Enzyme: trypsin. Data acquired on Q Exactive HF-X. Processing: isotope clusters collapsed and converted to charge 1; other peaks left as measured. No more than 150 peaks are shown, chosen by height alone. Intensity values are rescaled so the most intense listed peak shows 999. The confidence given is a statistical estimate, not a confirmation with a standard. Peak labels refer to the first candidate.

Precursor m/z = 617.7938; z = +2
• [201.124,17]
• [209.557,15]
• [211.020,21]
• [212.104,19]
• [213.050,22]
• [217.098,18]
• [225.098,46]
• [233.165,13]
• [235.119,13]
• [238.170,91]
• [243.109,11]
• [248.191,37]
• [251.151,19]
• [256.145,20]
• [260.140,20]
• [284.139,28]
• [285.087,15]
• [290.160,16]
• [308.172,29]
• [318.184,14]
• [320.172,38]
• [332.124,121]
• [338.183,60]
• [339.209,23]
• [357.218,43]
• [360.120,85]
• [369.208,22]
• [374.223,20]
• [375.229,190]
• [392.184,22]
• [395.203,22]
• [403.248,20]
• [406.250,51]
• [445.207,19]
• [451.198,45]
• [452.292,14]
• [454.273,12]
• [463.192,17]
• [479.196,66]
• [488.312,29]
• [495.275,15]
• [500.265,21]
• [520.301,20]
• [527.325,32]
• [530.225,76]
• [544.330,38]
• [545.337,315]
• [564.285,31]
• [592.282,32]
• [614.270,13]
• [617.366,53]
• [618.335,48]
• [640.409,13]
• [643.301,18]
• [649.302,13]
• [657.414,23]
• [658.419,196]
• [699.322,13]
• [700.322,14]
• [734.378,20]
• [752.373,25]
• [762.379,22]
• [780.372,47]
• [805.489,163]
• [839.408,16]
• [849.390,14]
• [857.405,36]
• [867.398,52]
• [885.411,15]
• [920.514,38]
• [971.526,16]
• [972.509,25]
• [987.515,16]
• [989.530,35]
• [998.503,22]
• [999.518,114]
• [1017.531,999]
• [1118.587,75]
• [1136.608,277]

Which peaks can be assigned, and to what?
217.098	b2-H3PO4
238.170	y2
308.172	int GLH
318.184	int FLG
320.172	int LHS-H2O
332.124	b3-H3PO4
338.183	int LHS
357.218	y3-H2O
375.229	y3
395.203	int GLHS
403.248	y7++
479.196	b4-H3PO4
488.312	y4
495.275	y9-H3PO4++
527.325	y5-H2O
545.337	y5
592.282	b5-H3PO4
640.409	y6-H2O
649.302	b6-H3PO4
658.419	y6
762.379	b7-H3PO4
805.489	y7
920.514	y8
989.530	y9-H3PO4

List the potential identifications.
FS(ph)DFLGLHSK(+4) 99%